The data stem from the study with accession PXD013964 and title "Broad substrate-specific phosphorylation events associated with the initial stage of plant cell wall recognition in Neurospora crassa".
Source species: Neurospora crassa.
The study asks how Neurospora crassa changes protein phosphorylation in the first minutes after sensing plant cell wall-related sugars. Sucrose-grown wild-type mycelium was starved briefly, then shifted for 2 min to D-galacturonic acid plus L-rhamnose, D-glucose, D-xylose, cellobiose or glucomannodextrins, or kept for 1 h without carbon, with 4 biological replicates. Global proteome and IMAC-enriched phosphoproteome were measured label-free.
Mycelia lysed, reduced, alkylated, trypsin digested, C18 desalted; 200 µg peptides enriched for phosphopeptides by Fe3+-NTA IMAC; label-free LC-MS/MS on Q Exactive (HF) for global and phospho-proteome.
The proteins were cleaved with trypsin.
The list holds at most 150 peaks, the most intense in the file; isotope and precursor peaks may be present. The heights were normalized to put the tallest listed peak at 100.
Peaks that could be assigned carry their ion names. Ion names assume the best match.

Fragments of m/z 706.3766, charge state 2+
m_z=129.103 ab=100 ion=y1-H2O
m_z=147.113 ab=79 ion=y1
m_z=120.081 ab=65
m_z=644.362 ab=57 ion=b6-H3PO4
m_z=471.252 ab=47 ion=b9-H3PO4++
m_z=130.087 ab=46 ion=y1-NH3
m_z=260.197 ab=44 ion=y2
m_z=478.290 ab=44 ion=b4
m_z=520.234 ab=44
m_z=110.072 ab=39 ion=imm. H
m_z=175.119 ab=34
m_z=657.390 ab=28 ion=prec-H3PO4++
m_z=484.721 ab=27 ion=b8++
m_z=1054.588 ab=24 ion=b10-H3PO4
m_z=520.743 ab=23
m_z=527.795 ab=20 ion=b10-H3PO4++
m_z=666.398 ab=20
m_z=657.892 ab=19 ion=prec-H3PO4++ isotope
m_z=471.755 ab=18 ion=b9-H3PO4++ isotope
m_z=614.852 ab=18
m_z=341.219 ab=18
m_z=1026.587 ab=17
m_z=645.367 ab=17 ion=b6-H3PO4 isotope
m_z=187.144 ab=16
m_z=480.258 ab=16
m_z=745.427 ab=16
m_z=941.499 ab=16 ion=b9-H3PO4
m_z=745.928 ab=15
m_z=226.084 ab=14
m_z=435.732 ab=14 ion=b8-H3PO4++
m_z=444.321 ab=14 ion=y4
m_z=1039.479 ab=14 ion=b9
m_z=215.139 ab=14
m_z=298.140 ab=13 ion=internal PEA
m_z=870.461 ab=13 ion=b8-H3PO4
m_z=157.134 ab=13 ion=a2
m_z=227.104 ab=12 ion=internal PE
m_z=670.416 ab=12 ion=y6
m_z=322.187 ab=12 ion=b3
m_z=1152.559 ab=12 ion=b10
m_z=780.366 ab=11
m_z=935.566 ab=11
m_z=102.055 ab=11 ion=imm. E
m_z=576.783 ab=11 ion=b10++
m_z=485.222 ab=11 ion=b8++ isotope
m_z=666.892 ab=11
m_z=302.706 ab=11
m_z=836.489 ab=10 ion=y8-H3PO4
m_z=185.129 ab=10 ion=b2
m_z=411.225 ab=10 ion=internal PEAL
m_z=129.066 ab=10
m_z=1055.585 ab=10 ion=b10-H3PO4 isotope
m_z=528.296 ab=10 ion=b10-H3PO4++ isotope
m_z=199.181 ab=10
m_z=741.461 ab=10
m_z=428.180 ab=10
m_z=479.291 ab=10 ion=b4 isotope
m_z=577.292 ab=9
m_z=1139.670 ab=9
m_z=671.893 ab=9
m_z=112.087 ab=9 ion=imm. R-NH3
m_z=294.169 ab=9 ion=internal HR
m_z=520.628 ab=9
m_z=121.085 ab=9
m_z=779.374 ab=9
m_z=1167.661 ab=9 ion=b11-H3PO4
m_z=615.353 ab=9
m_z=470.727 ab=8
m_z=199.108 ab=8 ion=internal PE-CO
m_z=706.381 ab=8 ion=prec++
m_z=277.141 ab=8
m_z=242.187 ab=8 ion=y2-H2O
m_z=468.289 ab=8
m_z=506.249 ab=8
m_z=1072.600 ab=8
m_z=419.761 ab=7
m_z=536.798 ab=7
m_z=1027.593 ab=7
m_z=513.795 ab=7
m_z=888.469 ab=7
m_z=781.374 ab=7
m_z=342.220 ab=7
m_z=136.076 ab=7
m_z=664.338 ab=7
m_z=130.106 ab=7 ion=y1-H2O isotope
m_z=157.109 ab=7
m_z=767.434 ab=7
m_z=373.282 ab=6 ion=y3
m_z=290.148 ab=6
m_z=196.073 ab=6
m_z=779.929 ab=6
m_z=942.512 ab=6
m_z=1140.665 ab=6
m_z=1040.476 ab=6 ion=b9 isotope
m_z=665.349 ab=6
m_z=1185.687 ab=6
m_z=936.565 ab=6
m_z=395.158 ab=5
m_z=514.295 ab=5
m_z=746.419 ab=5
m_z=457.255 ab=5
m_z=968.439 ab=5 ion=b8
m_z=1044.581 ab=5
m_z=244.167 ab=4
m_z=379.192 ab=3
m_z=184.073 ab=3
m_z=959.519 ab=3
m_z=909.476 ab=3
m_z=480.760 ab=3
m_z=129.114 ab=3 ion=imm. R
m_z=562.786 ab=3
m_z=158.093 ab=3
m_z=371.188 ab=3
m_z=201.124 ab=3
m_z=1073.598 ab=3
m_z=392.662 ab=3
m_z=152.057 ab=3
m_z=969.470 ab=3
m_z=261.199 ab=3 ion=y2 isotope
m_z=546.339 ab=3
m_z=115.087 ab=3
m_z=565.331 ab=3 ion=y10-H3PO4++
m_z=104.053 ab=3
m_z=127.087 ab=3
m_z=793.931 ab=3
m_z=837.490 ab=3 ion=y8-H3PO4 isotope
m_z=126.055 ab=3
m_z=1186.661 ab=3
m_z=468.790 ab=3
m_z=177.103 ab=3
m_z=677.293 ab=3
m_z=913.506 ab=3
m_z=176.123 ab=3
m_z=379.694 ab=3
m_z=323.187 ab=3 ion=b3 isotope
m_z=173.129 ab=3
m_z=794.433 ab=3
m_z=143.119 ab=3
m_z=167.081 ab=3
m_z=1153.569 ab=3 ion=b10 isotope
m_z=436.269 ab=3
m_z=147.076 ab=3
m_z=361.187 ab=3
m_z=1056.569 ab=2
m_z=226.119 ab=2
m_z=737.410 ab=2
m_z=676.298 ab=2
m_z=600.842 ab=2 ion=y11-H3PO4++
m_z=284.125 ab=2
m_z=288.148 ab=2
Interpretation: IAHRPS(ph)PEALIK
Probability: 99%
Chemical formula: C60H103N18O19P
Share of listed intensity explained: 55%
From protein: RPEL repeat protein (NCU02453, V5IMH6)
Species: Neurospora crassa
Measured neutral mass: 1410.739 Da